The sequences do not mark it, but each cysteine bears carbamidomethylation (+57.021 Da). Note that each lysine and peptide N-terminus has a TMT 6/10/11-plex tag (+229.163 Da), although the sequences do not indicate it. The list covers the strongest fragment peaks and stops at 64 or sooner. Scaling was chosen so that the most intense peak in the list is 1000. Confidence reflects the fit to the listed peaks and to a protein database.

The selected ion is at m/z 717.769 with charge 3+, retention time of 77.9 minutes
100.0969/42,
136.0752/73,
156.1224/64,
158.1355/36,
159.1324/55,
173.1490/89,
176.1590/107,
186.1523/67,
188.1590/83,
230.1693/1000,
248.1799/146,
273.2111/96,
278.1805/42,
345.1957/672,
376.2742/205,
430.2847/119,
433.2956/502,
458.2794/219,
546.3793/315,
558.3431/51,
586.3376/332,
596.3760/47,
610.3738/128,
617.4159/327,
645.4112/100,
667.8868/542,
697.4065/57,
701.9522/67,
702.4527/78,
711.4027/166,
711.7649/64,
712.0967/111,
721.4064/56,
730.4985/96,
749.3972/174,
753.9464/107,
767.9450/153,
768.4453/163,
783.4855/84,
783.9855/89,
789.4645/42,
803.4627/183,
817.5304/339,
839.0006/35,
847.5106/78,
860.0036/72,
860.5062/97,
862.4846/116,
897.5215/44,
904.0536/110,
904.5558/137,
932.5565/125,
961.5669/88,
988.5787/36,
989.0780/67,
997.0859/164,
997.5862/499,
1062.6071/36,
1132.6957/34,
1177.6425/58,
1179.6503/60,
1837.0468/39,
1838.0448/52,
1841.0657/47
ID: DIQYLKDSLALGK
Confidence in the match: 0.99
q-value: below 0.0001
Fragment ions:
136.0752  immonium Y
230.1693  tag ion
345.1957  b1
376.2742  y1
430.2847  a2
433.2956  y2
458.2794  b2
546.3793  y3
558.3431  a3
586.3376  b3
610.3738  b6^2
617.4159  y4
645.4112  y8^2
667.8868  b7^2
701.9522  y9^2
702.4527  y9^2+i
711.4027  b8^2
711.7649  prec-H2O^3
712.0967  prec-NH3^3
721.4064  a4
730.4985  y5
749.3972  b4
767.9450  b9^2
768.4453  b9^2+i
783.4855  y10^2
783.9855  y10^2+i
803.4627  b10^2
817.5304  y6
839.0006  y11-NH3^2
847.5106  y11^2
860.0036  b11^2
860.5062  b11^2+i
862.4846  b5
904.0536  y12^2
904.5558  y12^2+i
932.5565  y7

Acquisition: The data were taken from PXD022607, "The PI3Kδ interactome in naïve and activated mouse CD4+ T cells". The specimen is from Mus musculus. Sample conditions: material: CD4+ T cell blasts; extract: streptavidin affinity purification; mixed: p110δ-AviTag vs control pull-down, unstimulated vs TCR-stimulated. Proteins were cut into peptides with trypsin. Recorded with HCD fragmentation (instrument: Q Exactive Plus).